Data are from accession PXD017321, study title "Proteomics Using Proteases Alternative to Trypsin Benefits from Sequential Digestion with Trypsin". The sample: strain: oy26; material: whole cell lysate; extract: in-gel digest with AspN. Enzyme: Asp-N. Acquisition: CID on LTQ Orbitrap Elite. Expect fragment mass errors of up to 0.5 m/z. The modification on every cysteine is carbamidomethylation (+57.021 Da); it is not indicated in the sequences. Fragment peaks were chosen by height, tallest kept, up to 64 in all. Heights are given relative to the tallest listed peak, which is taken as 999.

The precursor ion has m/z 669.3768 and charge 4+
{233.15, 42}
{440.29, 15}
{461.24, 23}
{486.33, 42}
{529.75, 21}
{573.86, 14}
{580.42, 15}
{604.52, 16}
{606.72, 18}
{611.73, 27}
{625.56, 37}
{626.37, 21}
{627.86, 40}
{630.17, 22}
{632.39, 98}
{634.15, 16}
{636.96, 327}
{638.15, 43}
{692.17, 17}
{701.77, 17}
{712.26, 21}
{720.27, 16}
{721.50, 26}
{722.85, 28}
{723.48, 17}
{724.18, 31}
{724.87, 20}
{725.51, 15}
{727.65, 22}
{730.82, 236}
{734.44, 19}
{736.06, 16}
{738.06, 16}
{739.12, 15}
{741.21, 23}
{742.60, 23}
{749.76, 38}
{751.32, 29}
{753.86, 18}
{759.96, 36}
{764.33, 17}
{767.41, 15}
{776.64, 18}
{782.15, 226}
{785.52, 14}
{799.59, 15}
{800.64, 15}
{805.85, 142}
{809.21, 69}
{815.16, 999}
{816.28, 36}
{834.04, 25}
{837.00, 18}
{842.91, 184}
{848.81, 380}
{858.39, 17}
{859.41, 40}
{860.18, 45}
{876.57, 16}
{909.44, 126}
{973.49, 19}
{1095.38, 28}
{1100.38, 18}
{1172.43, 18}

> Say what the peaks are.
815.16 y16++, 848.81 b24+++, 636.96 b11++, 730.82 b20+++, 782.15 b22+++, 842.91 b24-H2O+++ or b24-NH3+++, 909.44 b17++, 233.15 y2, 486.33 y5, 859.41 b16++, 751.32 b14++, 722.85 b13++, 1095.38 b20++, 742.60 b14-H2O++

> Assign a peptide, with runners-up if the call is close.
DQTIKAKNFIIATGSEVKPFPGVTI
Confidence in the match: 0.99

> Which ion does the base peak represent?
What appears at m/z 815.16 is y16++, namely the last 16 residues (IIATGSEVKPFPGVTI), charge 2+.

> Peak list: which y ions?
y2, y5 and y16.